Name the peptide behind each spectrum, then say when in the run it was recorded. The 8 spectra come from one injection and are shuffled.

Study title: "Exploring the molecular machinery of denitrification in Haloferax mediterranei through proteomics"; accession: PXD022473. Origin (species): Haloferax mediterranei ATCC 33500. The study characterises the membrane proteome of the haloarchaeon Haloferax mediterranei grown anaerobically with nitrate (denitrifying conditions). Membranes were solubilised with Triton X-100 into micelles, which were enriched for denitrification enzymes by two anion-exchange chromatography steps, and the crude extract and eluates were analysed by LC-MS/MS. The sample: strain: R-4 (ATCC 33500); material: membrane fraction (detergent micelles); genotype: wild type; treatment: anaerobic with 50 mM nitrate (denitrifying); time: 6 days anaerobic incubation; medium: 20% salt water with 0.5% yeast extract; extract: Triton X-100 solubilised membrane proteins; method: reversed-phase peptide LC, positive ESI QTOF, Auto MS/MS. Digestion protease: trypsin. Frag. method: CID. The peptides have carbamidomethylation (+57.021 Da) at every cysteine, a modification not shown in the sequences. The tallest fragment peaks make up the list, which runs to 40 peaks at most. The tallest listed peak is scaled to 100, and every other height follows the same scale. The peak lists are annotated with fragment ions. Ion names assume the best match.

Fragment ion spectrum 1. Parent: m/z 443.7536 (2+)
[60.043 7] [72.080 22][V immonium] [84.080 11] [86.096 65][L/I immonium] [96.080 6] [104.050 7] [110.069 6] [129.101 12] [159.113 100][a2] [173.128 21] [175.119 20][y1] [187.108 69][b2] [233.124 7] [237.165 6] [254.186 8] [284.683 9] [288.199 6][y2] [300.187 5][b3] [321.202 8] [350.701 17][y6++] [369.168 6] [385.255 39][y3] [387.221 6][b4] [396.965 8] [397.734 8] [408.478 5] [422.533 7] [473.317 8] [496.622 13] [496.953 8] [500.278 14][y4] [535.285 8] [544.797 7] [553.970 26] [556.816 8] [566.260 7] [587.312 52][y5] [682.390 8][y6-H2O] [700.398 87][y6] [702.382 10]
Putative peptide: SVLSDPLR
Confidence: confident, 99%
Eluted at 48.6 min

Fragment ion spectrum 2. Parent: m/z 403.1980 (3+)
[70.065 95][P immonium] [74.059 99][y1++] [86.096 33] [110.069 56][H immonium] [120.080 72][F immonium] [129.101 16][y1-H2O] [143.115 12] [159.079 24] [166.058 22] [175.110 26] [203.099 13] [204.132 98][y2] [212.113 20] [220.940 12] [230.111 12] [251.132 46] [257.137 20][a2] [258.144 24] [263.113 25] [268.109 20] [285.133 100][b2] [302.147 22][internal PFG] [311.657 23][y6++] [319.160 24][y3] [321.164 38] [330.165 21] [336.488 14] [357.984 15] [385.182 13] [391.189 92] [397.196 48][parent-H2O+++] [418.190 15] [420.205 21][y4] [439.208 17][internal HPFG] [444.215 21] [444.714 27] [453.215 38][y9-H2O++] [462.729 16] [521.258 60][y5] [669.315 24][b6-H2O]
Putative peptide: FHPFGTTTDGK
Confidence: confident, 99%
Eluted at 33.7 min

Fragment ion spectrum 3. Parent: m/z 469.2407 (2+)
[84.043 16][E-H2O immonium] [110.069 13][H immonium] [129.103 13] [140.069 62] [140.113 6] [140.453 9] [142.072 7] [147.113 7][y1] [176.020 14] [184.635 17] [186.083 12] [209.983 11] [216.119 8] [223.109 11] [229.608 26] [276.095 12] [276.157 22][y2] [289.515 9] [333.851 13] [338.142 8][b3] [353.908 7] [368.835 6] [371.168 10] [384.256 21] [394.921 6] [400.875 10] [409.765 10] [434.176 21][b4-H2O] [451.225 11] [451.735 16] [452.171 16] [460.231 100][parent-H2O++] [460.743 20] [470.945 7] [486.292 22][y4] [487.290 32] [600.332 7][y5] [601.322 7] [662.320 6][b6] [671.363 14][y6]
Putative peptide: EHANPLEK
Confidence: confident, 99%
Eluted at 13.7 min

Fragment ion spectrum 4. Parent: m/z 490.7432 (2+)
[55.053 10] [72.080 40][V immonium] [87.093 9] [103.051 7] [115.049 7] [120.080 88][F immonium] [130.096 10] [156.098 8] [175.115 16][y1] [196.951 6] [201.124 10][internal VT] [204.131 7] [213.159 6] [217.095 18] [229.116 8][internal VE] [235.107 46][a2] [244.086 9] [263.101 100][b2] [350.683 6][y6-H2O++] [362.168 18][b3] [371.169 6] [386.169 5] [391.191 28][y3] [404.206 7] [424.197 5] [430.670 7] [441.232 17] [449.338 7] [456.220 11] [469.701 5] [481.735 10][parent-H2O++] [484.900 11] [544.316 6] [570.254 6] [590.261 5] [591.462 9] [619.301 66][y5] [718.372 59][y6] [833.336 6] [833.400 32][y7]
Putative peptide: FDVEVTDR
Confidence: fairly confident, 85%
Eluted at 41.0 min

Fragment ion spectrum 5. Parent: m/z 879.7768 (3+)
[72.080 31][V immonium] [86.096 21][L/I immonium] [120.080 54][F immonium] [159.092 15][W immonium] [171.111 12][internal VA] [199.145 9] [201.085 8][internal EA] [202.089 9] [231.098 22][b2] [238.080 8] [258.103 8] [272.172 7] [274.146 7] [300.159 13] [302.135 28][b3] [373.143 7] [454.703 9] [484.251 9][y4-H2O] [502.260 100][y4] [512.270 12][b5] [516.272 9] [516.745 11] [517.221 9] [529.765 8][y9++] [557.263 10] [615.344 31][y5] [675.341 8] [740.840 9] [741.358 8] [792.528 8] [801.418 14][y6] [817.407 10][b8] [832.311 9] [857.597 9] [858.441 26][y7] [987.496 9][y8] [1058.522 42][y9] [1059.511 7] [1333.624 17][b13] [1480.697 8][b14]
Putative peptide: TEAPLSFATTENAFVAEGWIPTER
Confidence: fairly confident, 90%
Eluted at 105.0 min

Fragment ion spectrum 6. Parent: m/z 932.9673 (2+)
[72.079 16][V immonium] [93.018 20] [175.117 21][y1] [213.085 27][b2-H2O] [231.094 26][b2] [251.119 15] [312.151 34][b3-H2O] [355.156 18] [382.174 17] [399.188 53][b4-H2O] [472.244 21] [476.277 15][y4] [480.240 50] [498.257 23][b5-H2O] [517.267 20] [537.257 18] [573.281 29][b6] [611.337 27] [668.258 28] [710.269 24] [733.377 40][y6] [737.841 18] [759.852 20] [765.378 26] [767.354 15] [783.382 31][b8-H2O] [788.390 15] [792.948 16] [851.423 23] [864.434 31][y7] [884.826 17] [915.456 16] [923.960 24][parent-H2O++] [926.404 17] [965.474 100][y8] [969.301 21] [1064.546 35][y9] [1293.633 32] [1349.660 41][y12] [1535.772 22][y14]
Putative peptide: ETVSVGDLVTMEQTTVR
Confidence: confident, 99%
Eluted at 78.7 min

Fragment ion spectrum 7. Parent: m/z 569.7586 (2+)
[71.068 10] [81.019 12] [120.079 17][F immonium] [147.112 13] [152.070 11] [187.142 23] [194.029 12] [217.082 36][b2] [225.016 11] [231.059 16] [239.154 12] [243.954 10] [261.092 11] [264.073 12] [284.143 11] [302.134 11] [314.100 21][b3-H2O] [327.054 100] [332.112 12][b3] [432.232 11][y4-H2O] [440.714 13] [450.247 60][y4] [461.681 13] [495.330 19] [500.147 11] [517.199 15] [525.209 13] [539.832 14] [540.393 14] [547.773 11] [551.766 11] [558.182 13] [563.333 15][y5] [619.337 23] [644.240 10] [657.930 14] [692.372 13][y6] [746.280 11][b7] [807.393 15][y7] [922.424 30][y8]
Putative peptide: DTDDEIGAFR
Confidence: fairly confident, 90%
Eluted at 44.3 min

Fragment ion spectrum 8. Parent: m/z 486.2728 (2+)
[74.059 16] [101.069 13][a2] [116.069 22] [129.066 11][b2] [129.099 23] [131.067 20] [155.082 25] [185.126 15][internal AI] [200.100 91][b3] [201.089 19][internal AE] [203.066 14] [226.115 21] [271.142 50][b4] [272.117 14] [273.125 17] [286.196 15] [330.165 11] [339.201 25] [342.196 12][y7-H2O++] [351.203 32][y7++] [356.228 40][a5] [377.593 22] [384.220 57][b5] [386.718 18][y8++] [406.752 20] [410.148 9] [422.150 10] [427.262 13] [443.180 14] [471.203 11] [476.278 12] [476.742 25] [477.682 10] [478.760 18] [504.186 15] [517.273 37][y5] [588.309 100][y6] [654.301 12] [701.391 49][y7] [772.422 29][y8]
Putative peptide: GAAAIAEAAAR
Confidence: fairly confident, 90%
Eluted at 31.2 min